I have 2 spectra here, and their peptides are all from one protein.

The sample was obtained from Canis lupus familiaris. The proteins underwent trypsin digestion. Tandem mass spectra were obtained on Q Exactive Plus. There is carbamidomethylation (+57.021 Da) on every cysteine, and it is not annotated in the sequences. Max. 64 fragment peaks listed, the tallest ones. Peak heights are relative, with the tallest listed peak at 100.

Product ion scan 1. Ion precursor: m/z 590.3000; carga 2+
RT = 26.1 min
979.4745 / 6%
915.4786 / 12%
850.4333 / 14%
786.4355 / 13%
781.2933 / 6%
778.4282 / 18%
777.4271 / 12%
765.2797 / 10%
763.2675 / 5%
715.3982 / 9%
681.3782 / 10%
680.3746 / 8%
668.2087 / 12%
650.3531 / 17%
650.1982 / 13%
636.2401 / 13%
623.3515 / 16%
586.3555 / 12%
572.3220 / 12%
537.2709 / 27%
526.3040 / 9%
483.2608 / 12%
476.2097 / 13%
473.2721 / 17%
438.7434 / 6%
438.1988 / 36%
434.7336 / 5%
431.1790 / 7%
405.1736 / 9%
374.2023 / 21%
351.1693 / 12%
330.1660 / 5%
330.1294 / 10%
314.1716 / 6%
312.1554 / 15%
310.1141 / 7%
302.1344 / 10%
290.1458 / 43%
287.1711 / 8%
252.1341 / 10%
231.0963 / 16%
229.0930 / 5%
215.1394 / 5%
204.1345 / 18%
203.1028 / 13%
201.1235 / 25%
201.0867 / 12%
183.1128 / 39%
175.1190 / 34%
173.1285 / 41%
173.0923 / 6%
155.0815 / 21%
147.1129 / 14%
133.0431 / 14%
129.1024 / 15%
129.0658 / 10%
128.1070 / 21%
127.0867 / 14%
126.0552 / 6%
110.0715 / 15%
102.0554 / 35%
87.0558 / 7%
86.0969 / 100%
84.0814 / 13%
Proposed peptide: VTEAEIVSM[+15.9949]GK
Estimated confidence: confident, 99%
Fragment assignments: 84.0814: immonium K-NH3 | 86.0969: immonium L/I | 102.0554: immonium E | 129.1024: y1-H2O | 147.1129: y1 | 173.1285: a2 | 183.1128: b2-H2O | 201.1235: b2 | 204.1345: y2 | 287.1711: y3-CH4SO | 302.1344: internal TEA | 312.1554: b3-H2O | 314.1716: internal AEI | 330.1294: internal EAE | 330.1660: b3 | 351.1693: y3 | 374.2023: y4-CH4SO | 431.1790: internal TEAE | 438.1988: y4 | 473.2721: y5-CH4SO | 537.2709: y5 | 586.3555: y6-CH4SO | 650.3531: y6 | 715.3982: y7-CH4SO | 786.4355: y8-CH4SO | 850.4333: y8 | 915.4786: y9-CH4SO | 979.4745: y9

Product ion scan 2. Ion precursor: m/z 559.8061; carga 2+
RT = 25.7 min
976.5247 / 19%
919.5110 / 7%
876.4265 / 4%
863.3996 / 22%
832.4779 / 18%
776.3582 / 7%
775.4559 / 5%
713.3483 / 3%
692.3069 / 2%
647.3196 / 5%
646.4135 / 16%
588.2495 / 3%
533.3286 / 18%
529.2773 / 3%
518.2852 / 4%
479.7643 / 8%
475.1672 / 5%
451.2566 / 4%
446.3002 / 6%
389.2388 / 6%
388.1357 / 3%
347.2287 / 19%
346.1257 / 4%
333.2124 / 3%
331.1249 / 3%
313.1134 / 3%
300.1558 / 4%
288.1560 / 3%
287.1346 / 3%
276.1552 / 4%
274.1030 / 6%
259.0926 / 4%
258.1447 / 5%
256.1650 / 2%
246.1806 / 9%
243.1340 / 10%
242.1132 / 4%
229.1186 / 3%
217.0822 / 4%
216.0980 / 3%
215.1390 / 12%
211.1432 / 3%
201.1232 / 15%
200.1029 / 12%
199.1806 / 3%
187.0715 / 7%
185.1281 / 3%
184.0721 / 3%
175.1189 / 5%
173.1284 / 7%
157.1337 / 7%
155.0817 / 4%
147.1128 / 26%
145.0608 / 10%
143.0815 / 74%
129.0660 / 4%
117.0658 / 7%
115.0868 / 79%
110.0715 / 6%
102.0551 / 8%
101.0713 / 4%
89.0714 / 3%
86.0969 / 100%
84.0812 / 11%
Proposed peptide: AAGSGELSVTVK
Estimated confidence: confident, 99%
Fragment assignments: 84.0812: immonium K-NH3 | 86.0969: immonium L/I | 101.0713: internal AG-CO | 102.0551: immonium E | 115.0868: a2 | 117.0658: internal GS-CO | 129.0660: internal AG | 143.0815: b2 | 145.0608: internal GS | 147.1128: y1 | 173.1284: internal LS-CO | 187.0715: internal GE | 200.1029: b3 | 201.1232: internal LS | 215.1390: internal EL-CO | 216.0980: internal AGS | 243.1340: internal EL | 246.1806: y2 | 274.1030: internal SGE | 287.1346: b4 | 288.1560: internal SVT | 300.1558: internal GEL | 331.1249: internal GSGE | 347.2287: y3 | 446.3002: y4 | 451.2566: y9-H2O++ | 479.7643: y10-H2O++ | 533.3286: y5 | 646.4135: y6 | 775.4559: y7 | 832.4779: y8 | 919.5110: y9 | 976.5247: y10

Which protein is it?
Filamin B (FLNB, A0A8C0PEU4).